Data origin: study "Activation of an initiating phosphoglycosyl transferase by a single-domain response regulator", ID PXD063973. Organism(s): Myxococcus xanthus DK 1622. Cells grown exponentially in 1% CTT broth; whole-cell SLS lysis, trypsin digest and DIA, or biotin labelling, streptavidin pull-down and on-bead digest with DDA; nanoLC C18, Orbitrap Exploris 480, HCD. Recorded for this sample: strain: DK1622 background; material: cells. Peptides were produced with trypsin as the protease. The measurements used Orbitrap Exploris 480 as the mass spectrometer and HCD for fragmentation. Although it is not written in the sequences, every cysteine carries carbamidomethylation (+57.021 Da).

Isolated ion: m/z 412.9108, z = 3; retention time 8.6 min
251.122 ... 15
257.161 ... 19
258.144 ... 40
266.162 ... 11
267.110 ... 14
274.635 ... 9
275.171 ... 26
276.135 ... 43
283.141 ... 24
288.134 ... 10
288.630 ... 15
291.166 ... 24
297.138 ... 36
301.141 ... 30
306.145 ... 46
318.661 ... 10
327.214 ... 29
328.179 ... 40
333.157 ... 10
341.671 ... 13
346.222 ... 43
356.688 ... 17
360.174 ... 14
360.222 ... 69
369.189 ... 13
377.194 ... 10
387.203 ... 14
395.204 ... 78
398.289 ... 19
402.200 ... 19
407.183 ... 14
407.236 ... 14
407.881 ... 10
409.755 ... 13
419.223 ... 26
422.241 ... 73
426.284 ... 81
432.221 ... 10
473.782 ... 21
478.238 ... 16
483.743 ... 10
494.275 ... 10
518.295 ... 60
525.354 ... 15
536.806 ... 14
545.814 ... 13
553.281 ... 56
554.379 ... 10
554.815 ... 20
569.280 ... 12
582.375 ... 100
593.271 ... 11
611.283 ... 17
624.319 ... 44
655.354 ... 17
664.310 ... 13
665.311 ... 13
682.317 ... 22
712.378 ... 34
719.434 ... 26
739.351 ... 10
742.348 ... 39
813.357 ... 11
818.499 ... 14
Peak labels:
mz,ion
291.166,y3
327.214,b3
328.179,y6^2
356.688,y7^2
360.222,b7^2
398.289,a4
402.200,y4-17
407.236,p-17^3
409.755,b8^2
419.223,y4
426.284,b4
473.782,b9^2
518.295,y5
525.354,b5
536.806,b11-18^2
545.814,b11^2
554.379,a6
582.375,b6
655.354,y6
712.378,y7
719.434,b7
818.499,b8
Suggested sequence: RGLVVGHVQSGK
Certainty: confident, 99%
Modified residues: none; Mass error: +0.6 ppm; Share of listed intensity explained: 41%; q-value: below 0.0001; Measured neutral mass: 1235.711 Da
Probable co-eluting peptide: KHETNAMFQK, 3+, precursor 411.87. Ions: b2 266.162, y2 275.171, b3 395.204, y3 422.241, y4 553.281, y5 624.319